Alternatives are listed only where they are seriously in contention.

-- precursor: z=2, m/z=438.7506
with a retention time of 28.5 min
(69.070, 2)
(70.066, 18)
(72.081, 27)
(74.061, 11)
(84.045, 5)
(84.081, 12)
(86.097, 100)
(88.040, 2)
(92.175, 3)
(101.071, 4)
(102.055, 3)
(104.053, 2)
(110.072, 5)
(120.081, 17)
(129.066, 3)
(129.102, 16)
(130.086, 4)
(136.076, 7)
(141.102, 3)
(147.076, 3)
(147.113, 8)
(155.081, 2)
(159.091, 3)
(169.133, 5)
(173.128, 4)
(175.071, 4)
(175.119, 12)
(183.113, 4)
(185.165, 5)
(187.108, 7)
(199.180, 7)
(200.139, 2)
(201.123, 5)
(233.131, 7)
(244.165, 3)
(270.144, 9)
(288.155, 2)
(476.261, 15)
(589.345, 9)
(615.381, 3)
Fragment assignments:
ion	m/z
y1	175.119
y4	476.261
y5	589.345
b2	175.071
b3	288.155
b3-H2O	270.144
a2	147.076
int(GP)	155.081
int(SI-CO)	173.128
int(SI-H2O)	183.113
int(SI)	201.123
immonium P	70.066
immonium L/I	86.097
immonium F	120.081
Likeliest peptide: SSIIGPFR
Chance of being right: 99%
Precursor error: +0.2 ppm | Matched intensity: 56% | Bond coverage: 4 of 7 | Species: Aliivibrio salmonicida

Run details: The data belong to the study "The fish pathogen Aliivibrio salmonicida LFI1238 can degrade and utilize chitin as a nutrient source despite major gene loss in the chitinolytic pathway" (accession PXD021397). This sample is of Aliivibrio salmonicida LFI1238 origin. Sample details: strain: LFI1238; medium: minimal medium with 1% beta-chitin as sole carbon source; time: mid-exponential phase. The digest was prepared with trypsin. Acquisition: HCD on Q Exactive.